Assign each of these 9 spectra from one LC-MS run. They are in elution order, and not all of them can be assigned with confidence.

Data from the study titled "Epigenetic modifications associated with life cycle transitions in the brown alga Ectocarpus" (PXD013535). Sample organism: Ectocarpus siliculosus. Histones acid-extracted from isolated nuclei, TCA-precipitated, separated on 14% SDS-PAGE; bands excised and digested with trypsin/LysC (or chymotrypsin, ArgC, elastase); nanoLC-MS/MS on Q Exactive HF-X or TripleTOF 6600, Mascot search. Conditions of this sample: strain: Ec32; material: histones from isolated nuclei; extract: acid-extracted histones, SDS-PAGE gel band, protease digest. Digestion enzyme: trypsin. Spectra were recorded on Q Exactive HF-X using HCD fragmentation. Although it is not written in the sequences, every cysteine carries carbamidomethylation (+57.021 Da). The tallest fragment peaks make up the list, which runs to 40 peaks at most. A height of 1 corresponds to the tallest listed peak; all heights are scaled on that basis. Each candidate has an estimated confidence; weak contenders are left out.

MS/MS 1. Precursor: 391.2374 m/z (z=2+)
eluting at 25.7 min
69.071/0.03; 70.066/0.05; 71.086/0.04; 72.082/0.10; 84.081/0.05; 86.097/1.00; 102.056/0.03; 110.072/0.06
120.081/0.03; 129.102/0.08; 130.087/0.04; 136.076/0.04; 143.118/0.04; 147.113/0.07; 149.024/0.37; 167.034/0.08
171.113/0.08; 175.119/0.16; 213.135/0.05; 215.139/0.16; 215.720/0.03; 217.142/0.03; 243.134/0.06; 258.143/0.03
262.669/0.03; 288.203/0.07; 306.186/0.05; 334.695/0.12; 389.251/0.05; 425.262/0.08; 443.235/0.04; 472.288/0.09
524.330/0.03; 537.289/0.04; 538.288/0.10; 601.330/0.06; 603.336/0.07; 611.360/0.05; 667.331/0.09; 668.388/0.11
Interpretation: LGSVHLR (high, 99%)
Assignments:
imm(V): 72.082
imm(L/I): 86.097
imm(H): 110.072
a2: 143.118
b2: 171.113
y1: 175.119
b3: 258.143
y4(2+): 262.669
y2: 288.203
y5(2+): 306.186
y6(2+): 334.695
y3: 425.262
y4: 524.330
y5: 611.360
y6: 668.388

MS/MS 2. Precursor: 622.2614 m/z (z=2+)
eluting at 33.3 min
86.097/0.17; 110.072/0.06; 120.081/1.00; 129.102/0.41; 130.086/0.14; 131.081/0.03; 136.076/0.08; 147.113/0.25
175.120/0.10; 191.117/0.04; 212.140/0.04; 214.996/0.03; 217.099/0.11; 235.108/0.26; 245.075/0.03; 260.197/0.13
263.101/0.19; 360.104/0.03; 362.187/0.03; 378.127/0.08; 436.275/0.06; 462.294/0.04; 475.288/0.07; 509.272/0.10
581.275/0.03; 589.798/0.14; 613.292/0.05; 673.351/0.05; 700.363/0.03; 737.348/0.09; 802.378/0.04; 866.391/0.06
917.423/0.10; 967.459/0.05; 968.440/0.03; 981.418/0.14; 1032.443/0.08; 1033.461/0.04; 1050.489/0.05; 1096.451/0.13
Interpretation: FDDEDM[Oxidation]SQLK (high, 99%)
Assignments:
imm(L/I): 86.097
imm(F): 120.081
y1-H2O: 129.102
y1-NH3: 130.086
y1: 147.113
a2: 235.108
internal DE: 245.075
y2: 260.197
b2: 263.101
internal DDE: 360.104
b3: 378.127
y4: 475.288
y6-CH4SO: 673.351
y6: 737.348
y7: 866.391
y8-CH4SO: 917.423
y8: 981.418
y9-CH4SO: 1032.443
y9: 1096.451

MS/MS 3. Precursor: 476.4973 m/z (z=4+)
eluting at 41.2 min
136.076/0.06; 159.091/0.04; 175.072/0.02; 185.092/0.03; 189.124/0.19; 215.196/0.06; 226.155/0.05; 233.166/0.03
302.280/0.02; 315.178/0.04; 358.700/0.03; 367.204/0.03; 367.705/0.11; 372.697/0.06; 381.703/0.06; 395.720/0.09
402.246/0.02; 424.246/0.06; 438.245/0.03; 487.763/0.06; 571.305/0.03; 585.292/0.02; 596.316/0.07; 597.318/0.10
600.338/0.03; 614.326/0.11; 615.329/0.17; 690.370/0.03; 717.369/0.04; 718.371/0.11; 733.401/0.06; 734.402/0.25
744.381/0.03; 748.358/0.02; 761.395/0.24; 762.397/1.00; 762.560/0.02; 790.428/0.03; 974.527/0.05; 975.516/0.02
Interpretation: M[Oxidation]EGIWAPKPSPGPHLNR (fairly high, 90%)
Assignments:
imm(W): 159.091
y7(2+): 395.720
y3: 402.246
y12(3+): 424.246
y9(2+): 487.763
y11(2+): 600.338
y7: 790.428
y9: 974.527

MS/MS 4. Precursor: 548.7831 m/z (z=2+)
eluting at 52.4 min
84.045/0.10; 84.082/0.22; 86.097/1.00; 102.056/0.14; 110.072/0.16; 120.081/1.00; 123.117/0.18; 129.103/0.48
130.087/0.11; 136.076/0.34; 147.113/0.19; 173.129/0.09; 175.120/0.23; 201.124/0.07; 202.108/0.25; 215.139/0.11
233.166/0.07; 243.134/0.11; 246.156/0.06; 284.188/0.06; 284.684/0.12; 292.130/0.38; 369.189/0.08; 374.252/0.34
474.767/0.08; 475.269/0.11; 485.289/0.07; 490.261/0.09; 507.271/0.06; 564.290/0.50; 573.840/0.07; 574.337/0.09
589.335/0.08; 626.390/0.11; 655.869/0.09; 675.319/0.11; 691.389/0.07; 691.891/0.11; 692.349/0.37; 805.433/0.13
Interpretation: SGFLQGGGFAR (high, 99%)
Assignments:
imm(Q-NH3): 84.045
imm(L/I): 86.097
imm(F): 120.081
y1: 175.120
y2: 246.156
b3: 292.130
y5: 507.271
y6: 564.290
y7-NH3: 675.319
y7: 692.349
y8: 805.433

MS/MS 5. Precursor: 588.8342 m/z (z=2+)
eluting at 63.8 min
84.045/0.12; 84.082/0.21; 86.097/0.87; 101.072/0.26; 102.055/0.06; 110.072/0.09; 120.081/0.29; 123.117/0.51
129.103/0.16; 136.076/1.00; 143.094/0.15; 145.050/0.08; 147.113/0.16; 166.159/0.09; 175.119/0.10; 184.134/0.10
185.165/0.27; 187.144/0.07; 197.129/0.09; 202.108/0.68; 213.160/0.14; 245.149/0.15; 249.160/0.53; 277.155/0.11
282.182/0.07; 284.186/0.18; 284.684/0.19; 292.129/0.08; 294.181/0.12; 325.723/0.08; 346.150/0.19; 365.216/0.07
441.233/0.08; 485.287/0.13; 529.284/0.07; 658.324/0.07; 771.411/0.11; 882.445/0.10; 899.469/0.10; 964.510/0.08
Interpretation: VLSVFDGALQK (low, 60%)
Assignments:
imm(Q-NH3): 84.045
imm(K-NH3): 84.082
imm(L/I): 86.097
imm(Q): 101.072
imm(F): 120.081
y1-H2O: 129.103
y1: 147.113
a2: 185.165
b2: 213.160
b3-H2O: 282.182
b8-H2O: 771.411
y9: 964.510

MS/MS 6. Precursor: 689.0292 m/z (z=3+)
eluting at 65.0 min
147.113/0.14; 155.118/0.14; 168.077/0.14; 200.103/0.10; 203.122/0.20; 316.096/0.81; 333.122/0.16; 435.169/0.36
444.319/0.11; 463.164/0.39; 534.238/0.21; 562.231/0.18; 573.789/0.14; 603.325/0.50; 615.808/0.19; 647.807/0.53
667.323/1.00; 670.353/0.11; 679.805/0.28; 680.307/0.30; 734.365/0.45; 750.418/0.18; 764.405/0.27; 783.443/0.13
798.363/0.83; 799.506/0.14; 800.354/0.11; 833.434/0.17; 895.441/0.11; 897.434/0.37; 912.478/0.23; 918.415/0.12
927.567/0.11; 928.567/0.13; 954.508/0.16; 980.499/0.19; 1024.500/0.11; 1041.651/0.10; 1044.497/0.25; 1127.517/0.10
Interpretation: VIRGDELEAQGFGGLYGVGK (fairly high, 90%)
Assignments:
y1: 147.113
b6: 670.353
y8: 750.418
b7: 783.443
b8-NH3: 895.441
b8: 912.478
y10: 954.508
Looks chimeric with: AQLHSVQMQLQNQIALIK, charge 3, m/z 688.39; its peaks: b2 200.103, y4 444.319, b7 764.405, y7 799.506, y8 927.567

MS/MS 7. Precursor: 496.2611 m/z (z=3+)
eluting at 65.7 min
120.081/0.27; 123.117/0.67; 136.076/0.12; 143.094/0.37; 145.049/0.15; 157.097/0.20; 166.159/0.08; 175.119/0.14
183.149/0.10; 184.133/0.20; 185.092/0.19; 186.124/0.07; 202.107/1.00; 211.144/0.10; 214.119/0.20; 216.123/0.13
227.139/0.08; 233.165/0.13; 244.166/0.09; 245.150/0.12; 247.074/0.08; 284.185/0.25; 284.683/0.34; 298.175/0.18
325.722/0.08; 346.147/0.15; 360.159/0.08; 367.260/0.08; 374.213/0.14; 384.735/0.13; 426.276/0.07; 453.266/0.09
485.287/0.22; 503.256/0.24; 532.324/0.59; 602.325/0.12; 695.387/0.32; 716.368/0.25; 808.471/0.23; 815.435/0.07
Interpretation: GGVIMDVVNVEQAR (high, 99%)
Assignments:
y1: 175.119
a3: 186.124
b3: 214.119
y3: 374.213
y4: 503.256
y5: 602.325
y6: 716.368
y7: 815.435

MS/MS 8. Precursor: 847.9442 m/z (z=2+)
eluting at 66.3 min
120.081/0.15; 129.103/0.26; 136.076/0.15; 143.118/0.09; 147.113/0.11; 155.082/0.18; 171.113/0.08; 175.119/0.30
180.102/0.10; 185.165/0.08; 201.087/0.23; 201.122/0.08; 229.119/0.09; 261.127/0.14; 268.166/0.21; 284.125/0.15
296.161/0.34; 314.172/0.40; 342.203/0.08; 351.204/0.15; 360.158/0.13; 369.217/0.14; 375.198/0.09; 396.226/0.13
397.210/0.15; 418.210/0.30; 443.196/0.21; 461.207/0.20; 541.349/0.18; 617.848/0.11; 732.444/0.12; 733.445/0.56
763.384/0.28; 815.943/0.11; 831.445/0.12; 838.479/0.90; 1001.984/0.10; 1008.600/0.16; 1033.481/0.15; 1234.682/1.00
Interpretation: EALM[Oxidation]PEGIPAEGPLVR (fairly high, 90%)
Assignments:
internal GI-CO: 143.118
internal GP: 155.082
internal GI: 171.113
y1: 175.119
b2: 201.087
internal LM[Oxidation]: 261.127
internal GIP: 268.166
internal PEG: 284.125
b3-H2O: 296.161
b3: 314.172
b4-CH4SO: 397.210
b4-H2O: 443.196
b4: 461.207
y5: 541.349
y12(2+): 617.848
prec-CH4SO(2+): 815.943
y8: 838.479
y12: 1234.682

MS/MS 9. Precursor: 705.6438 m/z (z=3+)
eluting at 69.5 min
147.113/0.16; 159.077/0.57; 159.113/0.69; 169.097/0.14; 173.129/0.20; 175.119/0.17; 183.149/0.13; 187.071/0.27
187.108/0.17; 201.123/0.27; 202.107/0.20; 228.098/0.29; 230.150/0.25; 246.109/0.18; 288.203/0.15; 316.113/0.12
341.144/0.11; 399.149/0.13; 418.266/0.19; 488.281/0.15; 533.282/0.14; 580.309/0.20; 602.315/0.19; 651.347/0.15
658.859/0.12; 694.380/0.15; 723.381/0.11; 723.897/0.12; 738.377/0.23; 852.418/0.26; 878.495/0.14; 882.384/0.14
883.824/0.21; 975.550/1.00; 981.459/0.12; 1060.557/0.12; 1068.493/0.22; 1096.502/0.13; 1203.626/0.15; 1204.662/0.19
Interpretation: MTFNSM[Oxidation]ATFSENSAYELR (low, 55%); or M[Oxidation]TFNSMATFSENSAYELR (very low, 35%)
Positional isomers that this scan does not fully resolve.
Assignments (first sequence):
y1: 175.119
y2: 288.203
y4: 580.309
y5: 651.347
y6: 738.377
y7: 852.418
y8: 981.459
y9: 1068.493